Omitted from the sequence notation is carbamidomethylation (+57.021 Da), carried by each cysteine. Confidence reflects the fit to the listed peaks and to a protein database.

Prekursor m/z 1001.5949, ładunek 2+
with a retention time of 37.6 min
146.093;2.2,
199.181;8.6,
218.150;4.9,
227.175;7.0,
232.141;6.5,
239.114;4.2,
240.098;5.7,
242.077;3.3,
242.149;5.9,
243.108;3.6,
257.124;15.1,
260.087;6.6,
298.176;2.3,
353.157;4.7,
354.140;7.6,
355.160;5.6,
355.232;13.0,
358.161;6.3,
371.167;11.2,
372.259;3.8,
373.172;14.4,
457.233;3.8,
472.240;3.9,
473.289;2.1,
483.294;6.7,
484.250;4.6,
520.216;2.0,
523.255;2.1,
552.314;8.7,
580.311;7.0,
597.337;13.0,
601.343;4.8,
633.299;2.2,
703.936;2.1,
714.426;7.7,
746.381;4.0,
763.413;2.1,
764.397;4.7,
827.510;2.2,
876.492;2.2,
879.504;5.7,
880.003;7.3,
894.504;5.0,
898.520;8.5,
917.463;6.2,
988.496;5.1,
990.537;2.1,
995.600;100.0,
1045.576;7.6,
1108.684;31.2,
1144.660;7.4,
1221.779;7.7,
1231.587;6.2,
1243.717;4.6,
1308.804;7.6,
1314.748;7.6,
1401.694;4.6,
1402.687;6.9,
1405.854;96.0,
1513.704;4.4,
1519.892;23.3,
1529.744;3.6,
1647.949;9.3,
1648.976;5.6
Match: IIQQNPSLLPALLQQIGR (confidence 0.99)
Elemental formula: C90H156N26O25 | Intensity explained: 70% | Cleavages seen: 13 of 17 | Species: Homo sapiens | Neutral mass: 2001.175 Da
Identified fragments:
199.181 → a2
227.175 → b2
232.141 → y2
242.149 → internal-IQ
243.108 → internal-QN
257.124 → internal-QQ
298.176 → internal-PSL
355.232 → b3
371.167 → internal-QQN
473.289 → y4
483.294 → b4
484.250 → internal-IQQN
580.311 → b5-NH3
597.337 → b5
601.343 → y5
714.426 → y6
763.413 → b7-H2O
764.397 → b7-NH3
827.510 → y7
876.492 → b8-H2O
879.504 → y16-H2O++
880.003 → y16-NH3++
894.504 → b8
995.600 → y9
1108.684 → y10
1221.779 → y11
1308.804 → y12
1405.854 → y13
1519.892 → y14
1647.949 → y15

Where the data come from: In terms of species, the sample is from Homo sapiens. Experimental condition: run type: fraction series; strain: Hep3B; material: cells; health: hepatocellular carcinoma; method: Q Exactive, data-dependent LC-MS/MS; fraction: fraction 22. Fragmentation | HCD.